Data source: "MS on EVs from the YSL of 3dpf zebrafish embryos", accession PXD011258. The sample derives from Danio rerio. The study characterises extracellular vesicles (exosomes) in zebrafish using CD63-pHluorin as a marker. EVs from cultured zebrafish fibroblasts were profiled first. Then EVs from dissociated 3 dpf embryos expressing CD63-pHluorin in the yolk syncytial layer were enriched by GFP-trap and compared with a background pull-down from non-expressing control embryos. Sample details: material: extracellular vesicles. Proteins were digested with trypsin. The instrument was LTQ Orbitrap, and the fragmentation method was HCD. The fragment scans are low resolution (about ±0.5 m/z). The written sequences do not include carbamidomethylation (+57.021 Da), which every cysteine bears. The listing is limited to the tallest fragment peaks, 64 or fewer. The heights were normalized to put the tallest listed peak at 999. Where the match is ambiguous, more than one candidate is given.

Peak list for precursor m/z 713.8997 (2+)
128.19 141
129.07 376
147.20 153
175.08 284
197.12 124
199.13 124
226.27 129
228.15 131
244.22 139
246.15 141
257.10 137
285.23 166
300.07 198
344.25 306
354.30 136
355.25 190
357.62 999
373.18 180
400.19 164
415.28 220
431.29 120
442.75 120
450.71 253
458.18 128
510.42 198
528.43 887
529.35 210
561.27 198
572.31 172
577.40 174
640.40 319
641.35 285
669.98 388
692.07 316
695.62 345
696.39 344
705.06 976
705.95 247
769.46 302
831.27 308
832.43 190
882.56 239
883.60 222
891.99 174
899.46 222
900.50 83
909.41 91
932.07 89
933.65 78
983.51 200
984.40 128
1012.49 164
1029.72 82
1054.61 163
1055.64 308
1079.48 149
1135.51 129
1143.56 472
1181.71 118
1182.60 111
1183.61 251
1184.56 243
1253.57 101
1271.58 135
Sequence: DKEATLQLPGQVK
Reliability: 99%
Not ruled out: n/a
Molecular formula: C62H107N17O21 | Mass error: +1.5 ppm | Matched intensity: 38% | Bonds covered: 9 of 12 | Source protein: Leucyl-cystinyl aminopeptidase (lnpep, A0A2R8QBK0) | Position in protein: 677-689 | Protein's organism: Danio rerio | Observed mass: 1425.785 Da | Order taken from the database: D1-K2, Q7-L8, G10-Q11
Identified fragments: y(1) at 147.20 | y(2) at 246.15 | y(4) at 431.29 | y(5) at 528.43 | y(7) at 769.46 | y(8) at 882.56 | y(9) at 983.51 | y(10) at 1054.61 | y(11) at 1183.61 | b(2) at 244.22 | b(3) at 373.18 | b(8) at 899.46 | b(11) at 1181.71 | y(1)-H2O at 129.07 | y(2)-H2O at 228.15 | b(3)-H2O at 355.25 | b(6)-H2O at 640.40 | p-H2O^2 at 705.06 | y(5) iso1 at 529.35 | b(8) iso1 at 900.50 | y(9) iso1 at 984.40 | b(11) iso1 at 1182.60